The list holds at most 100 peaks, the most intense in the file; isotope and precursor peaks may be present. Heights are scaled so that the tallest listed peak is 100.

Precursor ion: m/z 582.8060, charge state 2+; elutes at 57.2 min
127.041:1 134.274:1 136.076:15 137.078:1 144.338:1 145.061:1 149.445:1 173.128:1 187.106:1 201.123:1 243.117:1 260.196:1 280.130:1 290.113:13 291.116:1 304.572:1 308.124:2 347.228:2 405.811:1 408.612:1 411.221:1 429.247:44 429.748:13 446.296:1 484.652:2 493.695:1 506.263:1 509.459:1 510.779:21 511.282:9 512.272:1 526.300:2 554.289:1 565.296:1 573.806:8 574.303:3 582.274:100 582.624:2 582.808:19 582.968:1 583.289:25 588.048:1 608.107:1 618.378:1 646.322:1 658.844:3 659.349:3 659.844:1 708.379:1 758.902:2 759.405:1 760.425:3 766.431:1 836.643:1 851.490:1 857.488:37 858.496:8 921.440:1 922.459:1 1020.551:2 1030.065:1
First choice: GSYPWQVSLK, 0.99
PTMs: none | Molecular formula: C55H81N13O15 | Precursor mass error: -0.1 ppm | Share of listed intensity explained: 53% | Bond coverage: 6 of 9 | Measured neutral mass: 1163.597 Da | Residues whose order the peaks leave open: P4-Q6, L9-K10
Ion assignments: 260.196 [y2], 347.228 [y3], 446.296 [y4], 857.488 [y7], 429.247 [y7^2], 1020.551 [y8], 510.779 [y8^2], 554.289 [y9^2], 145.061 [b2], 308.124 [b3], 290.113 [b3-H2O], 280.130 [a3], 582.808 [precursor^2], 173.128 [int SL-CO], 187.106 [int VS], 201.123 [int SL], 136.076 [immonium Y], 137.078 [immonium Y iso1], 291.116 [b3-H2O iso1], 429.748 [y7^2 iso1], 511.282 [y8^2 iso1], 858.496 [y7 iso1]

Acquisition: Recorded for this sample: run type: standard. MS/MS fragmentation: HCD. No biological sample was used; the peptides were synthesised.